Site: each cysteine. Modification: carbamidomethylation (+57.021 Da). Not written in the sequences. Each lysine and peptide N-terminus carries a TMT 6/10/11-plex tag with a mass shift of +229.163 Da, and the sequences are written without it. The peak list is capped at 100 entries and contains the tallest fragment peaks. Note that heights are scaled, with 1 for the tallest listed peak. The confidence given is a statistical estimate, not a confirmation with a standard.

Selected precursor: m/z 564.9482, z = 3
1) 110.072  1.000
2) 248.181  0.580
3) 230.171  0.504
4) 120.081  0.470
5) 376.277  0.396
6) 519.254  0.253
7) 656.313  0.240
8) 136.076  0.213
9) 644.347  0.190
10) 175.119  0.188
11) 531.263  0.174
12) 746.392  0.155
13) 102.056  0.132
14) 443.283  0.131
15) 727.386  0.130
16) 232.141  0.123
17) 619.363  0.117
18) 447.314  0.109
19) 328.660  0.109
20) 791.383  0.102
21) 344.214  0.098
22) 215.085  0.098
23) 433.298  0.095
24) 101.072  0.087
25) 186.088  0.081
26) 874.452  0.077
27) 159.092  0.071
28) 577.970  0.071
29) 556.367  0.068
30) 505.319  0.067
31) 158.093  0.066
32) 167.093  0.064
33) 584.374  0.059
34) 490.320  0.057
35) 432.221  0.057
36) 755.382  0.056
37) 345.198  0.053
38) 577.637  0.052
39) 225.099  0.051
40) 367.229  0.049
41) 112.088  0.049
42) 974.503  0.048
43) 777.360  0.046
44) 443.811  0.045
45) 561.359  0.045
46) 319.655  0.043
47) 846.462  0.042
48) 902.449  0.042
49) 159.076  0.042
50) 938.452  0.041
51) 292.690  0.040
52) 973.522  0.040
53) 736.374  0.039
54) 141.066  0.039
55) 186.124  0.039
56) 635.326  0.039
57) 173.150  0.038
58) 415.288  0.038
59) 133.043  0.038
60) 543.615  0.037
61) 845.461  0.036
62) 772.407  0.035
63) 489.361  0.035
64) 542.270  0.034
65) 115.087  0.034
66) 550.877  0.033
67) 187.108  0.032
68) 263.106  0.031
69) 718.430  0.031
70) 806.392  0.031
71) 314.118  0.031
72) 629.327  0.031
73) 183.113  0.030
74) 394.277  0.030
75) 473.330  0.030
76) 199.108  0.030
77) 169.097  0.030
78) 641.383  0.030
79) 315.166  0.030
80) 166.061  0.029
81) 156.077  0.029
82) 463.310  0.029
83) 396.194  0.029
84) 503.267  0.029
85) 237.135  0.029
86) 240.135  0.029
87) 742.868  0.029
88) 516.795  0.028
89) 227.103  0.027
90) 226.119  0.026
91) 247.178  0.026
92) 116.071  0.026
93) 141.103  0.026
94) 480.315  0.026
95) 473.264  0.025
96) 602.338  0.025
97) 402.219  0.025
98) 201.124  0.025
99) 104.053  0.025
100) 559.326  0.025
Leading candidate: DGELM(+15.99)FVHSAEGR
Probability: 99%
Modifications: oxidation on M5
Calculated mass: 1691.8140 Da
Share of listed intensity explained: 49%
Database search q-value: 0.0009
Observed mass: 1691.823 Da
Stretches of unproven order: A10-E11
Fragment annotation: 102.06 imm. E, 104.05 imm. M, 110.07 imm. H, 112.09 imm. R-17, 120.08 imm. F, 158.09 y1-17, 175.12 y1, 230.17 intact tag, 232.14 y2, 319.66 y6-18(2+), 328.66 y6(2+), 345.20 b1, 402.22 b2, 432.22 y4, 503.27 a3, 519.25 y5, 531.26 b3, 543.62 parent-64(3+), 644.35 b4, 656.31 y6, 727.39 b5-64, 755.38 y7, 791.38 b5, 874.45 b6-64, 902.45 y8, 938.45 b6, 973.52 b7-64

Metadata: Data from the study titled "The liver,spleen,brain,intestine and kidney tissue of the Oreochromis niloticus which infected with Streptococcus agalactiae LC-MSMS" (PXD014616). The sample comes from Oreochromis niloticus niloticus. The sample: fraction: 5. The digest was prepared with trypsin. Recorded with HCD fragmentation (instrument: Q Exactive).